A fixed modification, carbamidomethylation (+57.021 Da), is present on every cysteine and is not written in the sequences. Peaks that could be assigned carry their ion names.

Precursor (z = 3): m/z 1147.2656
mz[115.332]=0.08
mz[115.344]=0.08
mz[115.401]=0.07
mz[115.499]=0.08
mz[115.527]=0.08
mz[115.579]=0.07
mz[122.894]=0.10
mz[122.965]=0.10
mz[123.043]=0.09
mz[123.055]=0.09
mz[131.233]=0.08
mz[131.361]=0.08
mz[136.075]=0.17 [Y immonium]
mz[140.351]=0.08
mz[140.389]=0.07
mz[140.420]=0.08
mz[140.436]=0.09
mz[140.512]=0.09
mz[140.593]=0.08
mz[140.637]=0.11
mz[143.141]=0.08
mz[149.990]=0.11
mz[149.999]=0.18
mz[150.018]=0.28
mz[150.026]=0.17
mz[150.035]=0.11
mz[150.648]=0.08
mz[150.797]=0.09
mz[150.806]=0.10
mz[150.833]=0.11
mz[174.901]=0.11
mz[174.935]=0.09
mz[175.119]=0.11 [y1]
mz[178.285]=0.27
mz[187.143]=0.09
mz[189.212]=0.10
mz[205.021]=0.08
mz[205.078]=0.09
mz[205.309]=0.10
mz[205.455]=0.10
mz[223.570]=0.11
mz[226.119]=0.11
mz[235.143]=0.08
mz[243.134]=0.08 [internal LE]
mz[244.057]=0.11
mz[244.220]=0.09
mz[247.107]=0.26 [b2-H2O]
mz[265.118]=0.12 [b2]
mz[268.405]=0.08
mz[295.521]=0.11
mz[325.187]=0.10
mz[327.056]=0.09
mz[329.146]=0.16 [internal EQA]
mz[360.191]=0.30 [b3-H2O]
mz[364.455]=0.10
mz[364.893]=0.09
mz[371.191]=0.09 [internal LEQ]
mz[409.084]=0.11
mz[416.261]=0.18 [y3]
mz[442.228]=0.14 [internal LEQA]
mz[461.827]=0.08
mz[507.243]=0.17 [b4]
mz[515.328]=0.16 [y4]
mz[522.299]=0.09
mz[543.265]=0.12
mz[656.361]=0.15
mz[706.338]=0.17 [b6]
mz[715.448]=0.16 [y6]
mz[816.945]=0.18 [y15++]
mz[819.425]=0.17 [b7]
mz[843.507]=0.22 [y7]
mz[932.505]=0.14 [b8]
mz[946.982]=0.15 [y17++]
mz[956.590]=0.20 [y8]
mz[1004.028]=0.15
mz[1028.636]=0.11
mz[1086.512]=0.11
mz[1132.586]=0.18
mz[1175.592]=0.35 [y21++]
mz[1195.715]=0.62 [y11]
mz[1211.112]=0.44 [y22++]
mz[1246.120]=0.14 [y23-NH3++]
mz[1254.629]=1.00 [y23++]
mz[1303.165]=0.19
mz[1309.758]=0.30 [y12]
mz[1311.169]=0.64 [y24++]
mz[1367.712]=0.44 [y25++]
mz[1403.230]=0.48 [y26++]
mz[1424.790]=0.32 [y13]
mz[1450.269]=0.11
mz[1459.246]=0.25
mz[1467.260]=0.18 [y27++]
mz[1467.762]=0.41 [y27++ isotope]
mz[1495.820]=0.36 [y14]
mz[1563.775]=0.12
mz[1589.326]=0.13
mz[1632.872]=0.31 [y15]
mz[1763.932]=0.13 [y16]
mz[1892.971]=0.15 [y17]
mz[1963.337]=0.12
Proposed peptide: YTLEQALLSASQEIEMHADNPAAIQTVVLQR - 90%
Modifications: none
Precursor mass error: +8.6 ppm
Share of listed intensity explained: 58%
Bonds covered: 21 of 30
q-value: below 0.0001
Source protein: Pleckstrin homology domain-containing family A member 5 (PLEKHA5, Q9HAU0)
Position in protein: 664-694
Observed mass: 3438.775 Da

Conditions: This one is from Homo sapiens. The sample: strain: U2OS; material: cells; genotype: overexpression of TMEM55B-GFP; extract: GFP immunoprecipitation, gel bands. Protease for the digest: trypsin. Mass spectrometer Orbitrap Fusion Lumos, fragmentation HCD.